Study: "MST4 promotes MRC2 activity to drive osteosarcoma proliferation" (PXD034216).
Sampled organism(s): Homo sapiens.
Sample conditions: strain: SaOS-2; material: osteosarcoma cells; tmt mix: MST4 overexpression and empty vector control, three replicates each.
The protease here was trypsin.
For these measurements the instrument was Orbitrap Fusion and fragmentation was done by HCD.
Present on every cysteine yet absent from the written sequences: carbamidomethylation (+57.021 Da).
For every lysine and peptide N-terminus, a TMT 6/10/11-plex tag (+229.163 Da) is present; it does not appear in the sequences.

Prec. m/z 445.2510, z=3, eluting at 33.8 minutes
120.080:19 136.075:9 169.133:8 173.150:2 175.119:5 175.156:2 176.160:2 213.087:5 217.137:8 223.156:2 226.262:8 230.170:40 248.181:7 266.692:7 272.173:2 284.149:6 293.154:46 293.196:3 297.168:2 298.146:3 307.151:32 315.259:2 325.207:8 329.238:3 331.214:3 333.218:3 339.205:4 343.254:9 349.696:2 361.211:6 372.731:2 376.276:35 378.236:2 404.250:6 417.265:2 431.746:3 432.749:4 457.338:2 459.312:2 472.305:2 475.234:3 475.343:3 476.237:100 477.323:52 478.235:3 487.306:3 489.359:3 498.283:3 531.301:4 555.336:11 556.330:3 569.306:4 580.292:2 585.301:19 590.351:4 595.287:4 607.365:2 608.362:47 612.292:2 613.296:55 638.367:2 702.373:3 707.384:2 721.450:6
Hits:
1. MDHLMTK: 0.99
PTMs: only the fixed ones | Chemical formula: C52[13C]8H102N12[15N]2O15S2 | Monoisotopic mass: 1332.7300 Da | Intensity explained: 62% | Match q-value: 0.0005 | Source protein: FK506-binding protein 15 (FKBP15, Q5T1M5) | Residues the ladder does not order: none
Marked peaks:
230.17,tag ion
298.15,b3-H2O²⁺
307.15,b3²⁺
333.22,a1
361.21,b1
376.28,y1
459.31,y2-H2O
476.24,b2
477.32,y2
585.30,a3
590.35,y3-H2O
595.29,b3-H2O
608.36,y3
613.30,b3
721.45,y4